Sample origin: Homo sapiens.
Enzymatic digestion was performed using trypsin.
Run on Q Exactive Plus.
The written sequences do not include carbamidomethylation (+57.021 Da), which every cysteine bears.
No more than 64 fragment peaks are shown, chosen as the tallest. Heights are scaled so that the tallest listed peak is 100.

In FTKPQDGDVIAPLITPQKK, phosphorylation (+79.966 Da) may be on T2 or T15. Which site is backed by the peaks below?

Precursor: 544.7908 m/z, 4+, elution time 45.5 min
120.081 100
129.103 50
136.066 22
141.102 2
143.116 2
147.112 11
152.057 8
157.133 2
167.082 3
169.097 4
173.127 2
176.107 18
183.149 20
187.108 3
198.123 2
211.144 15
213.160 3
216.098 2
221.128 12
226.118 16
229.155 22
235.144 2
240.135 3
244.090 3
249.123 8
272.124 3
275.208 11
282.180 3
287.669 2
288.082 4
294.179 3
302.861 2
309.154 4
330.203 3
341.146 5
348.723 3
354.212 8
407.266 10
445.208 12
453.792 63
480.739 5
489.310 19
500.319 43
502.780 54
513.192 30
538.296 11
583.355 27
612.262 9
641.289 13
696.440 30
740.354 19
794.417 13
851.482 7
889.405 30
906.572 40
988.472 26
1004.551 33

The modified site is T15, giving FTKPQDGDVIAPLIT[Phospho]PQKK. The observation of y8++ at 502.780, b8 at 889.405 and y8 at 1004.551 is consistent with T15 and inconsistent with T2.

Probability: 99%
What each peak is: imm. F at 120.08, y1-H2O at 129.10, int(AP-CO) at 141.10, y1 at 147.11, int(AP) at 169.10, int(PL-CO) at 183.15, int(PQ-CO) at 198.12, int(PL) at 211.14, int(VI) at 213.16, int(QD-CO) at 216.10, a2 at 221.13, int(PQ) at 226.12, int(QD) at 244.09, b2 at 249.12, int(GDV) at 272.12, y2 at 275.21, int(IAP) at 282.18, int(DGD) at 288.08, int(PQD) at 341.15, y6-H3PO4++ at 348.72, int(KPQ) at 354.21, b8++ at 445.21, y8-H3PO4++ at 453.79, y9-H3PO4++ at 489.31, y4 at 500.32, y8++ at 502.78, int(PQDGD) at 513.19, y9++ at 538.30, y5-H3PO4 at 583.36, int(PQDGDV) at 612.26, y6-H3PO4 at 696.44, y6 at 794.42, y16-H3PO4++ at 851.48, b8 at 889.41, y8-H3PO4 at 906.57, b9 at 988.47, y8 at 1004.55